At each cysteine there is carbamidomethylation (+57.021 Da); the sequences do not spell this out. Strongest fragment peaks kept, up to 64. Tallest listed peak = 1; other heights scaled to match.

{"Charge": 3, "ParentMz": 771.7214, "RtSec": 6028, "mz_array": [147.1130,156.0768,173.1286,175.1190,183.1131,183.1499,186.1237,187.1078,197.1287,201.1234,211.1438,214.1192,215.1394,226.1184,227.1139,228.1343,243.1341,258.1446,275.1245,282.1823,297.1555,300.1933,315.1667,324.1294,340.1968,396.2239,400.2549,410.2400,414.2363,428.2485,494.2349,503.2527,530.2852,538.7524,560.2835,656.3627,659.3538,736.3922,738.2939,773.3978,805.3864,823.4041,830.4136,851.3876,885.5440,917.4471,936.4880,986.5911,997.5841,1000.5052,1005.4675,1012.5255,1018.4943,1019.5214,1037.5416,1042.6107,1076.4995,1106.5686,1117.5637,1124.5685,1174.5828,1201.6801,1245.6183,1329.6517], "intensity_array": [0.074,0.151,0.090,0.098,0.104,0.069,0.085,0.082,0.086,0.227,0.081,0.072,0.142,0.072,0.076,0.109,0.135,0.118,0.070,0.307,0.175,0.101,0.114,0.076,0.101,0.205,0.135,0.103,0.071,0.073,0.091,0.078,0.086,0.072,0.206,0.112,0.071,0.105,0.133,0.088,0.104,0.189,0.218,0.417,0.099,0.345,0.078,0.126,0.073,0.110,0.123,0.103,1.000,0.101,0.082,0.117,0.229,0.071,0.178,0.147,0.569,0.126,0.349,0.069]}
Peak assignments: 147.1130 is y(1) +K, 823.4041 is y(7), 936.4880 is y(8) +L, 1037.5416 is y(9) +T, 1124.5685 is y(10) +S, 494.2349 is b(5), 851.3876 is b(8) +EDL, 1005.4675 is b(10) +PG, 1076.4995 is b(11) +A, 538.7524 is b(11)++, 805.3864 is y(7)-H2O, 1019.5214 is y(9)-H2O, 226.1184 is internal-PGA, 324.1294 is internal-ADH
Best match: AADHVEDLPGALSTLSDLHAH[Oxidation]K
Estimated probability: 20%
Other possibilities: AADHVEDLPGALSTLSDLH[Oxidation]AHK (confidence 20%)
The peaks do not settle the modification site.
Observed mass: 2312.142 Da

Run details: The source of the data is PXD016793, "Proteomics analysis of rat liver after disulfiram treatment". Derived from Rattus norvegicus. Sample conditions: strain: Sprague-Dawley; material: liver; treatment: disulfiram; dose: 100 mg/kg body weight; medium: standard diet; time: 12 weeks. Proteolysis: trypsin. The instrument in this experiment was Q Exactive; ions were fragmented by HCD.